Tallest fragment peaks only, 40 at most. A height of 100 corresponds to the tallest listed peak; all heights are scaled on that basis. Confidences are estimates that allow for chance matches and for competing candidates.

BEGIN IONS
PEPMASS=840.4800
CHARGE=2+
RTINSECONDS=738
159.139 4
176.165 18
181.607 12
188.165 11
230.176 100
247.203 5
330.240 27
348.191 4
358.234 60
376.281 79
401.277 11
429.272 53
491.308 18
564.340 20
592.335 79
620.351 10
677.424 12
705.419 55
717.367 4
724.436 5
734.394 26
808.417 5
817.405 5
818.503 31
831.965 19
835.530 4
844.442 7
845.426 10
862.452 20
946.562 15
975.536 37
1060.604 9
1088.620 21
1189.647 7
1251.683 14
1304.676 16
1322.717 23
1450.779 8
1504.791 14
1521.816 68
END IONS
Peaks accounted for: 376.281: y1, 592.335: b3, 358.234: b1, 705.419: b4, 429.272: b2, 975.536: y6, 818.503: b5, 330.240: a1, 734.394: y4, 1322.717: y9, 1088.620: y7, 862.452: y5, 564.340: a3, 831.965: parent-NH3^2+, 491.308: y2, 1304.676: b9, 946.562: b6, 1251.683: y8, 677.424: a4, 401.277: a2, 845.426: y5-NH3, 620.351: y3, 1060.604: b7, 1189.647: b8, 844.442: y5-H2O, 717.367: y4-NH3
Ranking:
1. (tmt)-QAYILQNEDK(tmt) - secure, 99%
Elemental formula: C69[13C]8H124N16[15N]2O23
Theoretical neutral mass: 1678.9296 Da
Mass error: +9.4 ppm
Organism: Escherichia coli
Neutral mass: 1678.945 Da
Residues the ladder does not order: none

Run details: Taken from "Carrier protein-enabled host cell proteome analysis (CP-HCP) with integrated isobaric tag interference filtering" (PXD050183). Sample from Escherichia coli. Sample details: strain: DH5-alpha; material: cell lysate digest; medium: LB broth. Peptides were produced with trypsin as the protease. Measured on Orbitrap Fusion (HCD).